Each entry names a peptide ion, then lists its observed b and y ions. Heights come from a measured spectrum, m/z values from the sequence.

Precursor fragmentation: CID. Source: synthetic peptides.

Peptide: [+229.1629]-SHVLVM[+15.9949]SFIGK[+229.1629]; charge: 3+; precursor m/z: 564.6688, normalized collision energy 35
217.152 10 y2²⁺
273.694 10 y3²⁺
277.168 30 b3²⁺
317.202 10 b1
333.710 90 b4²⁺
376.276 230 y1
383.245 240 b5²⁺
433.297 999 y2
454.261 60 b2
456.762 699 b6²⁺
464.262 90 y6²⁺
500.278 320 b7²⁺
513.796 80 y7²⁺
546.381 809 y3
553.330 130 b3
573.813 240 b8²⁺
619.873 10 y9²⁺
630.355 759 b9²⁺
658.865 180 b10²⁺
666.414 170 b4
688.402 10 y10²⁺
693.450 110 y4
765.482 150 b5
780.482 140 y5
912.517 20 b6
927.517 30 y6

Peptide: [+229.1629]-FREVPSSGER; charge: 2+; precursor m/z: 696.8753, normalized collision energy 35
304.162 39 y2
361.183 39 y3
377.239 143 b1
429.755 65 b5²⁺
430.709 39 y8²⁺
448.215 78 y4
473.271 52 b6²⁺
508.760 91 y9²⁺
516.787 78 b7²⁺
533.340 285 b2
535.247 52 y5
545.298 104 b8²⁺
609.819 649 b9²⁺
632.300 999 y6
662.382 428 b3
731.368 545 y7
761.451 260 b4
858.503 26 b5
860.411 350 y8
945.536 52 b6
1016.512 39 y9
1032.568 39 b7
1089.589 169 b8
1218.632 934 b9

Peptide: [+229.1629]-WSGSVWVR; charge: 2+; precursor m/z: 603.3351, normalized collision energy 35
175.119 110 y1
274.187 40 y2
416.250 300 b1
460.267 80 y3
503.282 140 b2
559.335 70 y4
560.303 90 b3
646.367 60 y5
647.335 290 b4
703.389 260 y6
746.403 999 b5
790.421 919 y7
932.483 849 b6
1031.551 509 b7

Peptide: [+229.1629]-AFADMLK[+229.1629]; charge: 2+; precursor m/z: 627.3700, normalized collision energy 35
301.207 280 b1
376.276 440 y1
448.276 320 b2
489.360 190 y2
519.313 240 b3
620.400 959 y3
634.340 999 b4
735.427 280 y4
765.380 250 b5
806.464 340 y5
878.464 240 b6
953.533 430 y6

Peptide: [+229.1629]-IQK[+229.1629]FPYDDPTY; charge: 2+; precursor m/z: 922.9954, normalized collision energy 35
343.254 10 b1
618.381 20 b6²⁺
675.895 290 b7²⁺
733.408 999 b8²⁺
781.935 10 b9²⁺
828.571 20 b3
832.458 40 b10²⁺
870.352 30 y7
975.639 50 b4
1017.420 10 y8
1350.782 20 b7
1465.809 30 b8

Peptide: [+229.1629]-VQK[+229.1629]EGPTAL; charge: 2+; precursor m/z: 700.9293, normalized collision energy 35
329.239 160 b1
401.239 20 y4
457.297 90 b2
458.261 260 y5
472.784 629 y7²⁺
500.813 140 b5²⁺
549.340 50 b6²⁺
599.863 999 b7²⁺
635.382 579 b8²⁺
814.555 70 b3
943.598 150 b4
944.561 170 y7
1000.619 110 b5
1072.620 180 y8

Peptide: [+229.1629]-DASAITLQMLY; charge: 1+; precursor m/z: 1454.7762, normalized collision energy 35
416.234 10 b2
503.266 60 b3
574.303 140 b4
687.387 260 b5
788.435 200 b6
901.519 250 b7
1029.578 639 b8
1110.586 30 y10
1160.618 779 b9
1273.702 999 b10